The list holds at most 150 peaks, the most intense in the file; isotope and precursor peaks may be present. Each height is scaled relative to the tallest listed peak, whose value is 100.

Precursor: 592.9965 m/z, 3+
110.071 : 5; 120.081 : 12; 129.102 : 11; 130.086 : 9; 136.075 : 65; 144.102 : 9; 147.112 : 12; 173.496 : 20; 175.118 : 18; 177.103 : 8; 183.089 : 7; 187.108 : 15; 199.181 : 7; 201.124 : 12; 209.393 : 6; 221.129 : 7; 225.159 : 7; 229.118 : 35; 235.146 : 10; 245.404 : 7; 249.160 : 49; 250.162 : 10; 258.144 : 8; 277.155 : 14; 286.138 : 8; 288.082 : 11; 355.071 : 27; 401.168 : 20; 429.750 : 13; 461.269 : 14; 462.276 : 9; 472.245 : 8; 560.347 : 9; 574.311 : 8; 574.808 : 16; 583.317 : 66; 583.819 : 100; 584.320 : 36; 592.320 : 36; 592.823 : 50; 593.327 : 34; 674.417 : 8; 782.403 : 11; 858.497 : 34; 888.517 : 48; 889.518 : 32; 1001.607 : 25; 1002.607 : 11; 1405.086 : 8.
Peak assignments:
- y1 +K, 147.112
- y3 +K(cm)Q, 461.269
- y4 +V, 560.347
- y7 +SLQ, 888.517
- y8 +I, 1001.607
- b2 +IY, 277.155
- y1-H2O, 129.102
- y1-NH3, 130.086
- y2-NH3, 258.144
- a2, 249.160
- internal DGL, 286.138
- internal DDG, 288.082
- internal DDGL, 401.168
- Imm-Y, 136.075
- a2 isotope, 250.162
- y7 isotope, 889.518
- y8 isotope, 1002.607
Best hit: IYVDDGLISLQVK(cm)QK, 0.40; or another sequence or form, 0.60
Measured neutral mass: 1775.968 Da

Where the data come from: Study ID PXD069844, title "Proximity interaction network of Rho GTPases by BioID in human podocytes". Species: Homo sapiens. The sample: material: immortalized podocytes, streptavidin pulldown. Cleavage enzyme: trypsin. What were the spectra measured on? Orbitrap Fusion.